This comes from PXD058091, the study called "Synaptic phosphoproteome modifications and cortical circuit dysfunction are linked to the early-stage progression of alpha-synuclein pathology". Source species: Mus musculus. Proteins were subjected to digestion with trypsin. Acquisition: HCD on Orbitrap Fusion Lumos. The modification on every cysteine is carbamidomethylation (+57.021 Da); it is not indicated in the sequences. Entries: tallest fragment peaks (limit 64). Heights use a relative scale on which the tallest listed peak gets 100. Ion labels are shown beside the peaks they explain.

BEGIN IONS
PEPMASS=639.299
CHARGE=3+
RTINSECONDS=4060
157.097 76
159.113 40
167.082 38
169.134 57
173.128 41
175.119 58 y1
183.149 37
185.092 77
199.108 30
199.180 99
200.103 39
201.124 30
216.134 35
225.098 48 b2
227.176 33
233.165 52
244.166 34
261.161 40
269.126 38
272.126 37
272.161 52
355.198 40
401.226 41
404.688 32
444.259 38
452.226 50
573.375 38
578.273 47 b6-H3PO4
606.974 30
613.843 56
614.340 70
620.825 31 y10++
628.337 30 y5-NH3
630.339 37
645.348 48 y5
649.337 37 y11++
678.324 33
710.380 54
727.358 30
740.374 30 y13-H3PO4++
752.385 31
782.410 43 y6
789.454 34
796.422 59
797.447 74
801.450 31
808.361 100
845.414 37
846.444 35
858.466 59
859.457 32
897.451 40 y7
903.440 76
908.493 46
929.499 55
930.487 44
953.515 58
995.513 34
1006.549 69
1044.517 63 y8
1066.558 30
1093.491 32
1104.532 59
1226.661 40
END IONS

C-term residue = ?
It is arginine (R).

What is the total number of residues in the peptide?
Peptide length = 16 residues.

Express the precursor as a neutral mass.
1914.875 Da, calculated as (m/z − 1.00728) × 3.

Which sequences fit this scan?
HSNS(ph)LGPVFDHEDLLR, good

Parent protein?
Leucine-rich repeat serine/threonine-protein kinase 2 (Lrrk2, Q5S006), residues 932 to 947.

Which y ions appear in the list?
y1, y5, y6, y7, y8, y10 and y11.